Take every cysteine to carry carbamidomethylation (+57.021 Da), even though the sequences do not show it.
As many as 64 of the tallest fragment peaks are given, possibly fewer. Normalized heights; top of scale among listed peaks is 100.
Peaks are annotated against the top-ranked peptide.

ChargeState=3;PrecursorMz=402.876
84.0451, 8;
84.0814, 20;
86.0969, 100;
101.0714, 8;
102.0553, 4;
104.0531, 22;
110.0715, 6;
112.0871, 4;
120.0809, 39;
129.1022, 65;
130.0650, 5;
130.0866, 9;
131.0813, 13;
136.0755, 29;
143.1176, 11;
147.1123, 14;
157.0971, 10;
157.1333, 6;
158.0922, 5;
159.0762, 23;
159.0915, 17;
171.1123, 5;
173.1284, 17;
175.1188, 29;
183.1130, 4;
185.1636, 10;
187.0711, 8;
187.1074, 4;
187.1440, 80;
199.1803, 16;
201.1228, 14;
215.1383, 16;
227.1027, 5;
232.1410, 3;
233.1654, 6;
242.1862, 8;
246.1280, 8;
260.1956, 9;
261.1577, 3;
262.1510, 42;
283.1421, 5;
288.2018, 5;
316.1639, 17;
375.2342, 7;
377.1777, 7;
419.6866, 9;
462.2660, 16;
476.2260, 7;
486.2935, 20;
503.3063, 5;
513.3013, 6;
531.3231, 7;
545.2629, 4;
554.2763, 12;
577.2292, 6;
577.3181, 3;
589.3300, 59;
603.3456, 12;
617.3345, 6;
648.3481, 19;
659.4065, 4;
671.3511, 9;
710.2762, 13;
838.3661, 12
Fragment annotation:
175.12 → y1 +R
262.15 → y2 +S
377.18 → y3 +D
710.28 → y5 +DW(+31.99)
838.37 → y6 +K
419.69 → y6^2+
476.23 → y7^2+ +I
554.28 → y9^2+ +GV
157.10 → b2 +VG
158.09 → y1-NH3
577.23 → y4-H2O
545.26 → y9-H2O^2+
129.10 → a2
84.08 → imm. K-NH3
86.10 → imm. L/I
112.09 → imm. R-NH3
159.09 → imm. W
ID: VGVIKDW(+31.99)DSR
Conf.: 90%
Not ruled out: none
Calculated monoisotopic mass: 1205.6041 Da; Bond coverage: 8 of 9; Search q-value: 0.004; Observed mass: 1205.606 Da

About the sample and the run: Peptides were produced with trypsin as the protease.